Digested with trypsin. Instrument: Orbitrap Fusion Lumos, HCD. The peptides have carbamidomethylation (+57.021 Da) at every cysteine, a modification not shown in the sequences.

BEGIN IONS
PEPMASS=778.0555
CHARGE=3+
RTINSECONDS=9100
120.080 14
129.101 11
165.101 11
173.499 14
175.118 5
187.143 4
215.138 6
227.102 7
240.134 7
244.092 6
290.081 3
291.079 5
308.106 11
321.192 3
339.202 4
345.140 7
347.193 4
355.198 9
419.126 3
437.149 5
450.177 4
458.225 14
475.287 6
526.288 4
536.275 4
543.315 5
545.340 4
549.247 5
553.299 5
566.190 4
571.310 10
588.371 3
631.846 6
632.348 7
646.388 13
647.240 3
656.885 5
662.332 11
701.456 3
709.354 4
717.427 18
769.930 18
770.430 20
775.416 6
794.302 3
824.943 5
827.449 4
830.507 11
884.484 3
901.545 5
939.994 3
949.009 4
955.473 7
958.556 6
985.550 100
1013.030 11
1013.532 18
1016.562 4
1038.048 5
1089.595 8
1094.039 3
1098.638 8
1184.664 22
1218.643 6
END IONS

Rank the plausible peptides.
FCEELDPEKPADALATSLGLR
Certainty: 99%

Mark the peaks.
175.118 is y1, 545.340 is y5, 646.388 is y6, 717.427 is y7, 830.507 is y8, 901.545 is y9, 1016.562 is y10, 1184.664 is y12, 656.885 is y13 2+, 769.930 is y15 2+, 827.449 is y16 2+, 1013.030 is y19 2+, 308.106 is b2, 437.149 is b3, 566.190 is b4, 794.302 is b6, 939.994 is y18-NH3 2+, 355.198 is internal PEK, 419.126 is internal CEE, 120.080 is imm(F), 770.430 is y15 2+ 13C, 1013.532 is y19 2+ 13C
Probably co-isolated: LTDQLPLIIVCDR [z=2] - 215.138 is b2, 450.177 is y3, 458.225 is b4, 549.247 is y4, 571.310 is b5, 662.332 is y5, 775.416 is y6, 985.550 is y8, 1098.638 is y9